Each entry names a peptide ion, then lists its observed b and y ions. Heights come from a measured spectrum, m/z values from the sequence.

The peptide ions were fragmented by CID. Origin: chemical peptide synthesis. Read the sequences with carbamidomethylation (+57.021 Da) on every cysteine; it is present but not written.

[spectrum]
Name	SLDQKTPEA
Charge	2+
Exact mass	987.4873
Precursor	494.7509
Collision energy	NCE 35
201.1234/48.6 b2
219.0975/2.0 y2
273.1501/0.2 y5++
316.1503/60.4 y3
337.1794/0.8 y6++
385.7058/8.0 b7++
394.6929/46.2 y7++
417.1980/13.3 y4
444.2089/11.2 b4
450.2271/70.9 b8++
451.2349/5.9 y8++
545.2930/23.4 y5
572.3038/9.2 b5
673.3515/62.5 y6
770.4043/8.4 b7
788.3785/100.0 y7
899.4469/4.9 b8
901.4625/0.2 y8

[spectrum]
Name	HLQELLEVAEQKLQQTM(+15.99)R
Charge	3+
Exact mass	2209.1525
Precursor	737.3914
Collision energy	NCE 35
251.1503/17.0 b2
276.1339/0.6 y4++
311.1714/0.8 b5++
322.1544/1.5 y2
340.1632/0.6 y5++
367.7134/2.1 b6++
379.2088/1.8 b3
396.7053/0.6 y6++
423.2020/5.9 y3
432.2347/1.9 b7++
460.7527/2.7 y7++
481.7689/4.6 b8++
508.2514/5.5 b4
517.2875/6.4 b9++
524.7820/6.9 y8++
551.2606/8.1 y4
581.8088/2.1 b10++
589.3033/2.6 y9++
621.3355/7.4 b5
674.3561/10.8 y11++
679.3192/16.1 y5
709.8856/8.8 b12++
766.4276/7.7 b13++
792.4033/21.9 y6
795.4194/6.4 y13++
830.4568/6.3 b14++
851.9614/6.7 y14++
863.4622/17.4 b7
894.4861/4.2 b15++
916.4827/17.8 y15++
920.4982/8.7 y7
945.0100/2.3 b16++
962.5306/14.4 b8
980.5120/100.0 y16++
1018.5277/3.0 b17++
1033.5676/9.4 b9
1037.0541/34.4 y17++
1048.5568/6.0 y8
1162.6102/10.6 b10
1177.5994/3.1 y9
1248.6365/3.6 y10
1290.6688/5.6 b11
1347.7050/1.3 y11
1418.7638/0.5 b12
1476.7476/0.5 y12
1531.8479/0.2 b13
1589.8315/0.1 y13

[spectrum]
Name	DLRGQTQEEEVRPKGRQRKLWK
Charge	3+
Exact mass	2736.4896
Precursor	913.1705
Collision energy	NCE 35
285.6534/0.2 b5++
333.1921/1.0 y2
336.1772/0.2 b6++
385.2194/5.9 b3
400.2065/0.7 b7++
442.2408/1.3 b4
446.2762/2.4 y3
507.8196/0.5 y7++
529.2491/0.4 b9++
536.3303/1.0 y8++
570.2994/2.2 b5
574.3712/5.1 y4
593.7704/1.2 b10++
600.3778/0.6 y9++
643.3046/0.6 b11++
648.9042/4.7 y10++
671.3471/1.4 b6
721.3552/16.7 b12++
726.9548/5.7 y11++
730.4722/9.0 y5
769.8815/3.5 b13++
776.4890/100.0 y12++
799.4057/5.1 b7
833.9290/11.1 b14++
858.5308/15.6 y6
862.4398/7.9 b15++
905.5316/7.4 y14++
928.4483/19.0 b8
940.4903/6.2 b16++
970.0529/2.0 y15++
1004.5196/5.6 b17++
1014.6320/3.4 y7
1034.0822/3.1 y16++
1057.4908/19.6 b9
1071.6534/17.4 y8
1082.5702/5.2 b18++
1084.6060/3.6 y17++
1146.6176/0.5 b19++
1148.6353/1.9 y18++
1177.1460/29.4 y19++
1186.5334/40.1 b10
1199.7484/0.5 y9
1285.6019/2.9 b11
1296.1993/0.4 b21++
1296.8011/12.2 y10
1311.7386/0.2 y21++
1441.7030/1.3 b12
1452.9022/0.2 y11
1538.7557/0.1 b13
1681.0133/0.4 y13
1723.8722/0.1 b15

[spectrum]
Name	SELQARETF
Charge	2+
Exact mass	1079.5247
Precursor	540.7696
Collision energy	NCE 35
166.0863/18.0 y1
217.0819/42.2 b2
267.1339/17.5 y2
312.1610/2.4 y5++
330.1660/25.2 b3
343.1850/1.2 b6++
376.1903/2.6 y6++
396.1765/6.7 y3
407.7063/3.7 b7++
432.7323/73.3 y7++
458.2245/100.0 b4
458.2302/100.0 b8++
497.2536/2.6 y8++
529.2617/12.7 b5
552.2776/32.3 y4
623.3148/71.9 y5
685.3628/23.7 b6
751.3734/56.4 y6
814.4053/30.0 b7
864.4574/44.2 y7
915.4531/51.4 b8
993.5000/0.1 y8

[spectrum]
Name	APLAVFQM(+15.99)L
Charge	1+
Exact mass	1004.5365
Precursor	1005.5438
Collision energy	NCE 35
279.1373/0.5 y2
282.1812/2.0 b3
353.2183/12.4 b4
407.1959/16.9 y3
452.2867/34.3 b5
554.2643/59.9 y4
599.3552/58.9 b6
653.3327/24.1 y5
724.3698/21.8 y6
727.4138/100.0 b7
837.4539/8.6 y7
874.4492/99.4 b8
934.5067/8.6 y8

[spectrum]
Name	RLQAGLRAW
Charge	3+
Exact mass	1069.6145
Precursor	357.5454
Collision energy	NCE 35
199.6292/38.8 b3++
205.0972/13.4 y1
235.1477/50.1 b4++
263.6584/74.1 b5++
270.1924/41.0 b2
273.1634/17.3 y4++
276.1343/15.3 y2
301.6741/74.1 y5++
320.2005/18.7 b6++
337.1927/46.7 y6++
398.2510/100.0 b3
401.2219/3.7 y7++
432.2354/51.9 y3
433.7696/38.3 b8++
469.2881/39.8 b4
526.3096/26.5 b5
545.3195/57.6 y4
602.3409/56.6 y5
639.3937/0.3 b6
673.3780/27.8 y6

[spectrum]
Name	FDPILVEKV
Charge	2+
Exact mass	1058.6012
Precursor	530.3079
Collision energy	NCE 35
246.1812/3.9 y2
263.1026/20.2 b2
294.1918/0.1 y5++
360.1554/14.8 b3
375.2238/4.3 y3
399.2602/100.0 y7++
456.7737/2.5 y8++
471.7684/4.3 b8++
473.2395/5.0 b4
474.2922/10.7 y4
586.3235/8.4 b5
587.3763/14.0 y5
685.3920/16.0 b6
700.4603/2.2 y6
797.5131/54.8 y7
814.4345/6.7 b7
912.5400/0.9 y8
942.5295/4.1 b8